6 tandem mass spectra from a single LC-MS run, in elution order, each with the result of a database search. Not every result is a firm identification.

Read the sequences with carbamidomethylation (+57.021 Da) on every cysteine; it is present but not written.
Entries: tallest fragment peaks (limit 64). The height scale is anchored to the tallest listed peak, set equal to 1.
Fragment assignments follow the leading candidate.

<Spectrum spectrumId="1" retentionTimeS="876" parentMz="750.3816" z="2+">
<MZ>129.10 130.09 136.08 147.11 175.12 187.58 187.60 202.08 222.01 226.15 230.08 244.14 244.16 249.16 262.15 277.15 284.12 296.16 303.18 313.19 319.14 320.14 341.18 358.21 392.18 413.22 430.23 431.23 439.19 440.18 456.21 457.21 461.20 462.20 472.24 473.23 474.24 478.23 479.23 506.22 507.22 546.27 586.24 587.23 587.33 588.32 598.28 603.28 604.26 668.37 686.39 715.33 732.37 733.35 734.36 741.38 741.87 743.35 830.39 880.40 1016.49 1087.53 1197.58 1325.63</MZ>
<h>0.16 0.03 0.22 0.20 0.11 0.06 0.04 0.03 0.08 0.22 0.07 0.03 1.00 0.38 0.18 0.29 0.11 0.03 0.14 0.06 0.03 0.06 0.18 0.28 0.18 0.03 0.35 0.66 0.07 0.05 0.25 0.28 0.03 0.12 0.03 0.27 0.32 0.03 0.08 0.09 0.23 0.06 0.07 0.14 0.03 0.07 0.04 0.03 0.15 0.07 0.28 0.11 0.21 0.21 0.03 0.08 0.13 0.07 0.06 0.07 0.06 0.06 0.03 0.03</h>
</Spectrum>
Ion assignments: none
Top hit: unknown

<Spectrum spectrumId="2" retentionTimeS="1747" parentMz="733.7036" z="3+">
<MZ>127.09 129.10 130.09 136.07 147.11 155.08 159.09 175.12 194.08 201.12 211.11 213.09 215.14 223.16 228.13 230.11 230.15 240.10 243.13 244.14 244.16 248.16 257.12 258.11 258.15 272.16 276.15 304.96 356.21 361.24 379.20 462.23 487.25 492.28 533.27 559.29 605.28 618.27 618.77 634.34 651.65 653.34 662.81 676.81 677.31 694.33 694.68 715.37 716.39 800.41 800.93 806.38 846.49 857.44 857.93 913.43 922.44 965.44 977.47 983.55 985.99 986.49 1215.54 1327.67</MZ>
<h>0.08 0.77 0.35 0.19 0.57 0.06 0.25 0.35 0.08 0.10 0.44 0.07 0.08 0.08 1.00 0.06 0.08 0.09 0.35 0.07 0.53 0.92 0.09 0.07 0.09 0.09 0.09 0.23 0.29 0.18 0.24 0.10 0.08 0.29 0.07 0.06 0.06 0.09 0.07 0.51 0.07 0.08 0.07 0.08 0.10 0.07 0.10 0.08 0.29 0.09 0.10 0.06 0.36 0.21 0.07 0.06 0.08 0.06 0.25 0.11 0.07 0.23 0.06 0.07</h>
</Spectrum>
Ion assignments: 228.13: b2, 248.16: y2, 129.10: y1-H2O, 147.11: y1, 634.34: y6, 211.11: b2-NH3, 846.49: y8, 130.09: y1-NH3, 243.13: internal EL, 716.39: y7-NH3, 492.28: y9^2, 977.47: y19-NH3^2, 986.49: y19^2+i, 857.44: y17^2, 361.24: y3, 983.55: y9, 677.31: b13^2+i, 800.41: y16^2, 240.10: internal QE-H2O, 257.12: internal QQ, 676.81: b13^2, 230.15: y2-H2O, 215.14: internal LT, 258.11: internal QE, 985.99: y19^2, 1327.67: y13, 1215.54: b12, 230.11: internal QE-CO, 913.43: y18-NH3^2
Top hit: VQQENSGKGDTAHIVGSELTK via the M+1 peak
Probability: 99%
Could also be: n/a
Modified residues: none | Matched intensity: 65% | Backbone bonds with an ion: 10 of 20

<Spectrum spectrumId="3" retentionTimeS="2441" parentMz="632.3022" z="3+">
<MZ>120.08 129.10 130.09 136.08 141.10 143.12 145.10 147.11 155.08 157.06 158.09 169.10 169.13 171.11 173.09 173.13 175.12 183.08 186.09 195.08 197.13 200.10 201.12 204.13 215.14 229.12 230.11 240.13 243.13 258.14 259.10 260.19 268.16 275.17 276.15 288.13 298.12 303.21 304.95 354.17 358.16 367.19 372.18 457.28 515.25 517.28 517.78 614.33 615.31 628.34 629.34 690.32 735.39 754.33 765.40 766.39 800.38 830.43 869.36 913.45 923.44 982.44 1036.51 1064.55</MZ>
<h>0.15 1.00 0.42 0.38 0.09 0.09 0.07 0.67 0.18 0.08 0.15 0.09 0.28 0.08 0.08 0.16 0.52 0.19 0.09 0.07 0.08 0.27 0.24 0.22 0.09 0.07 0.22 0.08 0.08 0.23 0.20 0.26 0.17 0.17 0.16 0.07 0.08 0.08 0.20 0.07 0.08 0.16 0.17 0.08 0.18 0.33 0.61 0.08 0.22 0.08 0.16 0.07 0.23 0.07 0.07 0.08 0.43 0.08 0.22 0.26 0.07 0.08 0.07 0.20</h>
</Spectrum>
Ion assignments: 129.10: y1-H2O, 147.11: y1, 800.38: b8, 130.09: y1-NH3, 136.08: imm(Y), 913.45: b9, 869.36: y8, 204.13: y2, 367.19: y3, 169.10: b3-H2O^2, 982.44: y9, 754.33: y7
Top hit: KPEVSGSDILDNN[Deamidated]GTYGK
Probability: 70%
Could also be: KPEVSGSDILDN[Deamidated]NGTYGK (confidence 15%)

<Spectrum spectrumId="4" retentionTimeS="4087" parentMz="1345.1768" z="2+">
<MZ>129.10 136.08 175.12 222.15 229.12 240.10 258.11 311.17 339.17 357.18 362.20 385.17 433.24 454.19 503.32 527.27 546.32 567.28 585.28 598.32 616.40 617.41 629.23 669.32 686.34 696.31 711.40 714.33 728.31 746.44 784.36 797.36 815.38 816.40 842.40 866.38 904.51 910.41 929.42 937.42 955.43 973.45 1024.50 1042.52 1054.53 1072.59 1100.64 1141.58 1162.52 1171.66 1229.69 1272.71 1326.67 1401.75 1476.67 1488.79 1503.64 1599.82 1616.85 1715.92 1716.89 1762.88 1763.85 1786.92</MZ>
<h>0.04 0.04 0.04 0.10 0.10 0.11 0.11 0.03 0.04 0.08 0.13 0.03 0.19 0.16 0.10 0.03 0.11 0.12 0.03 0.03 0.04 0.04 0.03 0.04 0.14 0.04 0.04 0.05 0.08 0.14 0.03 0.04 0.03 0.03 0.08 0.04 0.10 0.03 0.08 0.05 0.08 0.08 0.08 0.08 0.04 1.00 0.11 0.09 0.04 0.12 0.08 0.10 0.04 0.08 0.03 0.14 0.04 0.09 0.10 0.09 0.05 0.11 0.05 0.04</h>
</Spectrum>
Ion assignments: 1072.59: y11, 433.24: y4, 454.19: b4-H2O, 1488.79: y15, 746.44: y7, 362.20: y3, 1171.66: y12, 567.28: b5-H2O, 240.10: b2-H2O, 258.11: b2, 546.32: y5, 904.51: y9, 1616.85: y16, 1272.71: y13, 229.12: internal DL, 1715.92: y17, 1599.82: y16-NH3, 1401.75: y14, 955.43: b9-H2O, 973.45: b9, 357.18: b3, 714.33: b6, 339.17: b3-H2O, 696.31: b6-H2O, 797.36: b7-H2O, 129.10: y1-H2O, 585.28: b5, 815.38: b7
Top hit: EQVDLETSAVQSETVPASASLLASQK via the M+1 peak
Probability: 99%
Could also be: n/a
Modified residues: none | Matched intensity: 63% | Backbone bonds with an ion: 17 of 25

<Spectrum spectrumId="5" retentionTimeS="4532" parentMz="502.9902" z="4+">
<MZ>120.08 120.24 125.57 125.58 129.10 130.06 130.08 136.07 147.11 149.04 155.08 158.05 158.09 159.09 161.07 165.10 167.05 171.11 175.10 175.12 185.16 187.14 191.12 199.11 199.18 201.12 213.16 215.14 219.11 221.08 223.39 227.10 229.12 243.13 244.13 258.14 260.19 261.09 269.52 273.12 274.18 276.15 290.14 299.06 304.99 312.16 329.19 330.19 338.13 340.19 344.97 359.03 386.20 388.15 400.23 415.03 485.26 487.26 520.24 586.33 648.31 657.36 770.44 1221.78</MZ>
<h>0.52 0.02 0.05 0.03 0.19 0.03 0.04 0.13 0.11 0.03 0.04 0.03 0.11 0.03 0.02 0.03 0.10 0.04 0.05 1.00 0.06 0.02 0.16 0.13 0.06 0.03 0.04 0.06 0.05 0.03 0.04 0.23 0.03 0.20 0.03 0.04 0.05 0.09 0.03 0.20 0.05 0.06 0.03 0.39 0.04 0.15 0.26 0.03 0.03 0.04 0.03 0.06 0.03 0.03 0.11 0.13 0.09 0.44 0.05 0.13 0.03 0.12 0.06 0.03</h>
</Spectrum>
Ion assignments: 175.12: y1, 120.08: imm(F), 487.26: y5, 329.19: y3, 227.10: internal EP, 243.13: internal EL, 191.12: a2, 312.16: y3-NH3, 586.33: y6, 199.11: internal EP-CO, 657.36: y7, 400.23: y4, 158.09: y1-NH3, 261.09: internal ME, 215.14: internal EL-CO, 770.44: y8, 219.11: b2, 258.14: internal AVS, 340.19: internal PEL, 155.08: internal PG, 171.11: internal AV, 165.10: y3^2, 244.13: y5^2
Top hit: AFMEEFGAEPELAVSAPGR via the M+1 peak
Probability: 90%
Could also be: n/a
Modified residues: none | Matched intensity: 61% | Backbone bonds with an ion: 8 of 18

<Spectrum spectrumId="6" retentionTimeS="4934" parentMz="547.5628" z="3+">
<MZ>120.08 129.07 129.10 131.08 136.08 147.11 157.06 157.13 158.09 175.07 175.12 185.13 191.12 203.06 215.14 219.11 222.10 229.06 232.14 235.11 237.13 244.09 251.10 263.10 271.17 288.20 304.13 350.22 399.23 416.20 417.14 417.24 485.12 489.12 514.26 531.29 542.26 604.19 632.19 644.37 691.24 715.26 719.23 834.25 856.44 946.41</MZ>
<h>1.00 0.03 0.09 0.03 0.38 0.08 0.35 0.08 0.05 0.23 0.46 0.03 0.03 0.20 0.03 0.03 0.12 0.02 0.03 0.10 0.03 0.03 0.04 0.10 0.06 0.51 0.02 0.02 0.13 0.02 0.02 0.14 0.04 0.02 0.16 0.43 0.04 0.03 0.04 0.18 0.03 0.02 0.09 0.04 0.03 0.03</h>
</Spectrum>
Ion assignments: 120.08: imm(F), 288.20: y2, 175.12: y1, 531.29: y4, 136.08: imm(Y), 175.07: a2, 203.06: b2, 644.37: y5, 514.26: y4-NH3, 417.24: y3, 399.23: y3-H2O, 235.11: internal DF-CO, 263.10: internal DF, 719.23: b6, 271.17: y2-NH3, 158.09: y1-NH3, 834.25: b7, 485.12: internal D[Cation:Al]MVD, 244.09: internal NE, 489.12: b4
Top hit: SDFDMVDYLNELR with an aluminium ion in place of three protons (+23.958 Da) (unlocalised)
Probability: 90%
Could also be: n/a

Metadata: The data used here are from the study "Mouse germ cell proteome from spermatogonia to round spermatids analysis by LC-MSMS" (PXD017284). The sample was obtained from Mus musculus. Recorded for this sample: material: male germ cells; fraction: fraction 1. Peptides were produced with trypsin as the protease. Fragmentation by HCD; spectra measured on Q Exactive HF.